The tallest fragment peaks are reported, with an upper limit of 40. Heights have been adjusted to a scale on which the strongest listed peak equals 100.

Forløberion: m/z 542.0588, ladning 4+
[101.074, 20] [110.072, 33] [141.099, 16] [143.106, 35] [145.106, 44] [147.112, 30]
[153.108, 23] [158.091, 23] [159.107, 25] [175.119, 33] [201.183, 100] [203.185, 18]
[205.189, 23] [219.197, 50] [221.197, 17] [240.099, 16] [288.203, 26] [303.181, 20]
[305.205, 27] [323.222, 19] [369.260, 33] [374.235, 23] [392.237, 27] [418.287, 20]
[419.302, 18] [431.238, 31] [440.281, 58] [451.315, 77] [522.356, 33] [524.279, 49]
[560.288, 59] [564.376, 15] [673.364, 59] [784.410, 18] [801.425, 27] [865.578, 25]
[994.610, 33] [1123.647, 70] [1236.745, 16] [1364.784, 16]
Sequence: (itraq8)-K(itraq8)QEELQQLEQQR (99%)
Modified residues: an iTRAQ 8-plex tag on the N-terminus and an iTRAQ 8-plex tag on K1
Monoisotopic mass: 2164.2062 Da
Precursor error: -0.0 ppm
Backbone bonds with an ion: 11 of 11
Source protein: Plectin (PLEC, Q15149)
Location: 2706-2717
Peak annotations: 175.119 y_1 | 303.181 y_2 | 431.238 y_3 | 560.288 y_4 | 673.364 y_5 | 801.425 y_6 | 369.260 b_1^2 | 865.578 b_2 | 994.610 b_3 | 1123.647 b_4 | 1236.745 b_5 | 1364.784 b_6 | 158.091 y_1-NH3 | 784.410 y_6-NH3

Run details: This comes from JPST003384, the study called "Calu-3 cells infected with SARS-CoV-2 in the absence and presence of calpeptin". Taxon: Homo sapiens. Experimental condition: strain: Calu-3; material: cells. Digestion of the proteins employed trypsin. The instrument was TripleTOF 5600.